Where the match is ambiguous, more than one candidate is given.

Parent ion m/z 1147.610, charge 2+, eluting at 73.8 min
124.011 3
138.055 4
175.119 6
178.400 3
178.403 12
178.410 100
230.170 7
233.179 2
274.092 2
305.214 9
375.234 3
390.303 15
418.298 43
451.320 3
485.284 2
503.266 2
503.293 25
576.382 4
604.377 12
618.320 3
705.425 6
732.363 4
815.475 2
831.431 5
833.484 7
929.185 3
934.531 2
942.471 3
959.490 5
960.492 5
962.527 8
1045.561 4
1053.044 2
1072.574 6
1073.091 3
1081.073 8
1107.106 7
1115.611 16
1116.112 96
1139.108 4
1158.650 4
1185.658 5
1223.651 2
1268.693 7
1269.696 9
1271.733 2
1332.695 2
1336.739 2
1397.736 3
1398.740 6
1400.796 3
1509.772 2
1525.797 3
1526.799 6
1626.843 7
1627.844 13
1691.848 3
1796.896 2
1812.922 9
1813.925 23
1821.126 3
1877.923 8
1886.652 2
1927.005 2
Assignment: [+304.2071]-IWTQEM[+15.9949]LLQVNDQSLR
Match probability: 99%
Modifications: a TMTpro tag on the N-terminus and oxidation on M6 | Chemical formula: C94[13C]7H165N25[15N]2O31S | Calculated mass: 2293.2061 Da | Share of listed intensity explained: 45% | Cleavages seen: 14 of 15 | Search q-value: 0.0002 | Protein: Epidermal growth factor receptor kinase substrate 8-like protein 2 (EPS8L2, Q9H6S3) | Precursor neutral mass: 2293.205 Da | Order taken from the database: S14-L15
Fragment assignments: 175.12 (y1), 305.21 (intact tag), 375.23 (y3), 390.30 (a1), 418.30 (b1), 485.28 (y4-H2O), 503.29 (y4), 576.38 (a2), 604.38 (b2), 618.32 (y5), 705.43 (b3), 732.36 (y6), 815.48 (b4-H2O), 831.43 (y7), 833.48 (b4), 934.53 (a5), 942.47 (y8-NH3), 959.49 (y8), 960.49 (y8 13C), 962.53 (b5), 1045.56 (b6-CH4SO), 1072.57 (y9), 1115.61 (precursor-CH4SO²⁺), 1158.65 (b7-CH4SO), 1185.66 (y10), 1268.69 (y11-CH4SO), 1269.70 (y11-CH4SO 13C), 1271.73 (b8-CH4SO), 1332.70 (y11), 1397.74 (y12-CH4SO), 1525.80 (y13-CH4SO), 1626.84 (y14-CH4SO), 1627.84 (y14-CH4SO 13C), 1812.92 (y15-CH4SO)

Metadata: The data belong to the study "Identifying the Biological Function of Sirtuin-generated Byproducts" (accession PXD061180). Sample: Homo sapiens. Conditions of this sample: strain: HCT116; material: cell lysate; extract: soluble fraction after 48-58 °C heat gradient; multiplexed treatments: water control, O-acetyl-ADP-ribose, ADP-ribose, nicotinamide, NAD, AMP (1 mM each). Enzyme used for proteolysis: trypsin. The spectra come from Orbitrap Fusion Lumos, and fragmentation was by HCD.